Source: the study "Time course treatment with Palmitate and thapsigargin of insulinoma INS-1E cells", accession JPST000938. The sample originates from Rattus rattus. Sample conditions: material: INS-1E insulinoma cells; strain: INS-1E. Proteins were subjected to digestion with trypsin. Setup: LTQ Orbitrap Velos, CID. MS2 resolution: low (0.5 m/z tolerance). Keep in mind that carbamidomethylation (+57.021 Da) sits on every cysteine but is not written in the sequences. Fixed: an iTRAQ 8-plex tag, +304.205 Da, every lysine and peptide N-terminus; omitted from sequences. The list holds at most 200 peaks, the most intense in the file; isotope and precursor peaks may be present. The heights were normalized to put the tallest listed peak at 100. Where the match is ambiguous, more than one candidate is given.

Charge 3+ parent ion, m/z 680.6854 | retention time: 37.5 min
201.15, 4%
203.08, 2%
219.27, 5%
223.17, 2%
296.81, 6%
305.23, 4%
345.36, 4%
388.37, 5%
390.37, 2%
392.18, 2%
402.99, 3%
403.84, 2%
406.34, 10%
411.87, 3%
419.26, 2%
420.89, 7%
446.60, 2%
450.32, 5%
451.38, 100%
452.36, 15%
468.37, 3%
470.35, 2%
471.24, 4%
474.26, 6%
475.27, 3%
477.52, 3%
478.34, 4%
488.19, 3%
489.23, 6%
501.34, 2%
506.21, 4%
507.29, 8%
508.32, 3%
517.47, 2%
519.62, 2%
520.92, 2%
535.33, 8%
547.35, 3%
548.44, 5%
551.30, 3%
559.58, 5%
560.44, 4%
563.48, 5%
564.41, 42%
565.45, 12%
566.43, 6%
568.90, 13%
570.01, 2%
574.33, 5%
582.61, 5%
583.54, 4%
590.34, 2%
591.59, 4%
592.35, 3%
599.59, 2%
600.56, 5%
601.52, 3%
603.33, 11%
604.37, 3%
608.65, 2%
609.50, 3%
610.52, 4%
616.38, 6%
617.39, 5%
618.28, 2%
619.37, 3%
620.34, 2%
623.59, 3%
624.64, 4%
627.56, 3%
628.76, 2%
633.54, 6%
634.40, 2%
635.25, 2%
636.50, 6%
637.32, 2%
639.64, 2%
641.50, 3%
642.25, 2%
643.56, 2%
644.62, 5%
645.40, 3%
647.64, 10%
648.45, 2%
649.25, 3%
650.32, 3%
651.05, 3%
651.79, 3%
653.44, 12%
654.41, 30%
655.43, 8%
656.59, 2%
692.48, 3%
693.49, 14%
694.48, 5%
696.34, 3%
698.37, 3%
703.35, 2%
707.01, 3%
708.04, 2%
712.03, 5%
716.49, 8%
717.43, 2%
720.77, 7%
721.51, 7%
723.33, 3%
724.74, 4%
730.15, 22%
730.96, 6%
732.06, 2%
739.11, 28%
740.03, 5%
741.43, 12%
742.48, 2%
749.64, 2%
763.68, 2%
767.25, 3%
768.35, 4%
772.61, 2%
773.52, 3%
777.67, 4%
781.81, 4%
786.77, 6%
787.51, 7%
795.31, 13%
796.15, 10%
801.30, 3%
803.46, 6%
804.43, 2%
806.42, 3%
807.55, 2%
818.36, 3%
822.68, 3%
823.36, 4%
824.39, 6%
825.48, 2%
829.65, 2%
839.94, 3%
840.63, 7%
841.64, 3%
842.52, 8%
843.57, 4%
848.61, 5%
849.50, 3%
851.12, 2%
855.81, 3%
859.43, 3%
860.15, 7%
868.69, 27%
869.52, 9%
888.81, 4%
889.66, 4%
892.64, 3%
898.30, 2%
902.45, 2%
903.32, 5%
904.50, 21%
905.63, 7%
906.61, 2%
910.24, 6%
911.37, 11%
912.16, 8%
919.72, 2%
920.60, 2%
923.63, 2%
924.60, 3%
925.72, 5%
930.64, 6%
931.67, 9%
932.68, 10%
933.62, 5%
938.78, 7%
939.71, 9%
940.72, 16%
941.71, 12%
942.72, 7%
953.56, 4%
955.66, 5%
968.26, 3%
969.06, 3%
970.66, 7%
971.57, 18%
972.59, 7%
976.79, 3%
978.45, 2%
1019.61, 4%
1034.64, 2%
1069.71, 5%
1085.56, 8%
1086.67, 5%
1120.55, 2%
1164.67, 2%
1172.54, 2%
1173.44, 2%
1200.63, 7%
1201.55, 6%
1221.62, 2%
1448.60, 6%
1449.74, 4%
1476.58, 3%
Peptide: TTFSTENDM[Oxidation]EIK
Match probability: 0.99
Modified residues: oxidation on M9; Formula: C73[13C]14H142N20[15N]2O31S; Theoretical neutral mass: 2039.0342 Da; Error: +0.1 ppm; Share of listed intensity explained: 33%; Bonds covered: 11 of 11; Protein: RB1-inducible coiled-coil protein 1 (Rb1cc1, D3ZHK4); Neutral mass: 2039.034 Da; Order taken from the database: none
Ions assigned: 406.34 b1, 451.38 y1, 452.36 y1 iso1, 507.29 b2, 508.32 b2 iso1, 564.41 y2, 565.45 y2 iso1, 654.41 b3, 655.43 b3 iso1, 693.49 y3, 694.48 y3 iso1, 730.15 b10-H2O++, 739.11 b10++, 741.43 b4, 742.48 b4 iso1, 795.31 b11++, 842.52 b5, 843.57 b5 iso1, 971.57 b6, 972.59 b6 iso1, 1085.56 b7, 1086.67 b7 iso1, 1200.63 b8, 1201.55 b8 iso1